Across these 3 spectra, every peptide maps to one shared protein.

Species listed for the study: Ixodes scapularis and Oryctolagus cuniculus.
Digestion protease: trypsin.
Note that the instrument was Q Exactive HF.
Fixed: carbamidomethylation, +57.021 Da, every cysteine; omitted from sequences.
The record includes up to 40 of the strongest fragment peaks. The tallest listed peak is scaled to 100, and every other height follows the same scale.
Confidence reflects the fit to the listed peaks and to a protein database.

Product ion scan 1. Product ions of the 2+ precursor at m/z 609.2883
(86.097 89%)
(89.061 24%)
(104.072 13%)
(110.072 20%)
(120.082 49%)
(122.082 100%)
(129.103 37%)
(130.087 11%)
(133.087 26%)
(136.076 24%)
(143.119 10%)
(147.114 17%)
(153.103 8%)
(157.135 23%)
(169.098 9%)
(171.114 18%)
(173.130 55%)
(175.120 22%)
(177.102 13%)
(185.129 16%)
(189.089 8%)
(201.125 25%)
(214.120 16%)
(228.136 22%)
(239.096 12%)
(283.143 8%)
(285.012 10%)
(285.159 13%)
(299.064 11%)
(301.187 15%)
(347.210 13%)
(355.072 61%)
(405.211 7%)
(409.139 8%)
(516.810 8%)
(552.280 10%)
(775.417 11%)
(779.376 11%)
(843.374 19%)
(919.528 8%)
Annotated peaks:
86.097: Imm-L/I
120.082: Imm-F
129.103: y1-18
130.087: y1-17
143.119: a2
147.114: y1
153.103: b2-18
171.114: b2
228.136: b3
405.211: y5
552.280: y6
779.376: y9-64
843.374: y9
Proposed peptides:
1. LGGFGSM[Oxidation]FGGGSK	confident, 99%

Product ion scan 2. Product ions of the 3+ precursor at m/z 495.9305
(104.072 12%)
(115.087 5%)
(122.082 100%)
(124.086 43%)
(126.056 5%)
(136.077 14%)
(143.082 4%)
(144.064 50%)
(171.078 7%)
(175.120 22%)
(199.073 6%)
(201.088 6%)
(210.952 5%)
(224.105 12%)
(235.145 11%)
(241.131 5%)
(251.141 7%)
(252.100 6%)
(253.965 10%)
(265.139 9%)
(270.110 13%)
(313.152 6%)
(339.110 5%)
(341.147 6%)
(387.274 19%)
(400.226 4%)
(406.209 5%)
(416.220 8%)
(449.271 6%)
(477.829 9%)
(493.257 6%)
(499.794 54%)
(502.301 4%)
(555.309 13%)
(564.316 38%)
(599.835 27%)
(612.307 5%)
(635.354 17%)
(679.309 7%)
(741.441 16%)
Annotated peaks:
175.120: y1
199.073: b2-18
270.110: b3-18
341.147: b4-18
387.274: y3
400.226: y11^3
449.271: y8^2
499.794: y9^2
502.301: y4
555.309: y10-18^2
564.316: y10^2
599.835: y11^2
635.354: y12^2
Proposed peptides:
1. ESAAETRPAADVIR	confident, 99%

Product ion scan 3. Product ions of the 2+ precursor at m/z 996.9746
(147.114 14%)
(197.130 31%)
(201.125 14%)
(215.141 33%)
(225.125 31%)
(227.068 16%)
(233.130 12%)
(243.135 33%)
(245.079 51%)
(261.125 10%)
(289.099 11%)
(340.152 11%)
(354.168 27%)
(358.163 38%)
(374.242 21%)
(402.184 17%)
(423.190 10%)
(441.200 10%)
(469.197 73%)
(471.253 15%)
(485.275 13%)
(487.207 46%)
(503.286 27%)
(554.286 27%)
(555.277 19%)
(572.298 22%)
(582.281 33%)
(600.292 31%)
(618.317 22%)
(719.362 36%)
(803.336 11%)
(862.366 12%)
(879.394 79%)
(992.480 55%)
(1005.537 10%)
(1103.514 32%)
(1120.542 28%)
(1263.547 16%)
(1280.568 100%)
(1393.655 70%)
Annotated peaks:
147.114: y1
215.141: a2
225.125: b2-18
227.068: int ED-18
243.135: b2
245.079: int ED
289.099: int CQ
340.152: int LED-18
354.168: b3-18
358.163: int LED
374.242: y3
402.184: int LCQ
469.197: b4-18
485.275: y4-18
487.207: b4
503.286: y4
572.298: a5
582.281: b5-18
600.292: b5
618.317: y5
719.362: y6
862.366: y7-17
879.394: y7
992.480: y8
1103.514: y9-17
1120.542: y9
1263.547: y10-17
1280.568: y10
1393.655: y11
Proposed peptides:
1. ELEDILCQLCTDENIK	confident, 99%

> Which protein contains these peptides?
Uncharacterized protein (8035856, B7Q4P0, Ixodes scapularis).

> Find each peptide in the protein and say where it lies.
ELEDILCQLCTDENIK (11-26), LGGFGSMFGGGSK (51-63), ESAAETRPAADVIR (76-89).

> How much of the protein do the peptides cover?
The peptides cover 43 of the 152 residues, i.e. 28%.